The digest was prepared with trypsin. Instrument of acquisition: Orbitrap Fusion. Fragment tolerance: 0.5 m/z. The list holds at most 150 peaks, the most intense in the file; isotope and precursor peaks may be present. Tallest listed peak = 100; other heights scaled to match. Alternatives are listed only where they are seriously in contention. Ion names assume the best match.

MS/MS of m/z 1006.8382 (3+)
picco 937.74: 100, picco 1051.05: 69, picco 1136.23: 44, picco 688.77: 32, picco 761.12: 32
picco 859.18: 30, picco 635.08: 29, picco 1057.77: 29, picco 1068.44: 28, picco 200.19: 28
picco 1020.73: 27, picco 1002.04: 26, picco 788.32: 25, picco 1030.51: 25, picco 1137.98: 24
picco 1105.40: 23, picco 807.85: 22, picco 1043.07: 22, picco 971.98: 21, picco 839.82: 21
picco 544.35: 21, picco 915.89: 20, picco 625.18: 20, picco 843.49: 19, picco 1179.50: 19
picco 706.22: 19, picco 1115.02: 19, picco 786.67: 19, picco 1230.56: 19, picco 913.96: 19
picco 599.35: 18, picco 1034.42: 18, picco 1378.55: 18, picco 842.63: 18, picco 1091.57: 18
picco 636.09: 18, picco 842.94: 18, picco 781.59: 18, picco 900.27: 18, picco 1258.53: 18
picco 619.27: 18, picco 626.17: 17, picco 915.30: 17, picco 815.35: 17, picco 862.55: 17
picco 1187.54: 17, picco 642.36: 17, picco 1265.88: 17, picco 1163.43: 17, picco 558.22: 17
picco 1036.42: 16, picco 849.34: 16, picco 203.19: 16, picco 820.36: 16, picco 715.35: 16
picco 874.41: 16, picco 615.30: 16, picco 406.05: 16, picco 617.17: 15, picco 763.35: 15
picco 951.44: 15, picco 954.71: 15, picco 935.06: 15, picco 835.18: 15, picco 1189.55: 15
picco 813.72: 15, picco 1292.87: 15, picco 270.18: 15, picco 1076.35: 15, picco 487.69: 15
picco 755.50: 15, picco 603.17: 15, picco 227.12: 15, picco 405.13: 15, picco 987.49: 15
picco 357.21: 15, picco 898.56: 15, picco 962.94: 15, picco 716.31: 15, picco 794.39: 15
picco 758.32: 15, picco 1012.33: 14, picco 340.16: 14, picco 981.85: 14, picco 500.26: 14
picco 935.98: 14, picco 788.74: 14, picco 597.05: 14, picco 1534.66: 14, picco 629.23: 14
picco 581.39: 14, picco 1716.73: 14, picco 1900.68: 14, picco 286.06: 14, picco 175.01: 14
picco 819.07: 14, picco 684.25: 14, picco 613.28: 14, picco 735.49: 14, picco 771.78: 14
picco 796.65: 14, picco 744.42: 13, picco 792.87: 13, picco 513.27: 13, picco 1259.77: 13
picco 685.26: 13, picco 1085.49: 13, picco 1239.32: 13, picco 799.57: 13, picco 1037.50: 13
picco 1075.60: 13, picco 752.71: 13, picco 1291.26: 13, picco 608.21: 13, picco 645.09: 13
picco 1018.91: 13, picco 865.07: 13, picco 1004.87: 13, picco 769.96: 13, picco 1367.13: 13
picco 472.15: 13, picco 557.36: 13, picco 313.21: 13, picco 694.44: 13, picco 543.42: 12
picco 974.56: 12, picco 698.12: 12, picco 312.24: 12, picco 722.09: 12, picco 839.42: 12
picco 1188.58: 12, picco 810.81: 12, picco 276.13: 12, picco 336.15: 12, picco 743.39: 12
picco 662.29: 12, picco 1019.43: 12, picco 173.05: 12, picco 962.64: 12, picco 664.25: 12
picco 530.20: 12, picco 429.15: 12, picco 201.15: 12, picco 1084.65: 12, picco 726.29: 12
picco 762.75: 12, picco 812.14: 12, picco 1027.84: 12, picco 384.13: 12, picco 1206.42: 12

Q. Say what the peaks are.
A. 175.01 (y(1)); 200.19 (b(2)); 544.35 (y(4)); 743.39 (y(6)); 815.35 (y(14)²⁺); 859.18 (y(15)²⁺); 874.41 (y(7)); 987.49 (y(8)); 1051.05 (y(19)²⁺); 1115.02 (y(20)²⁺); 1187.54 (y(10)); 1188.58 (y(10) isotope); 1189.55 (b(11)); 1258.53 (y(11)); 1716.73 (y(15))

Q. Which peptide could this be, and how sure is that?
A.
1. AQSC(cam)LTEQVTALSDQKAEALMAQQLQR: 99%

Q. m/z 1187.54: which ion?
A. m/z 1187.54 represents y(10), namely the last 10 residues (EALMAQQLQR), charge 1+.

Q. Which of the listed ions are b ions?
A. b2 and b11.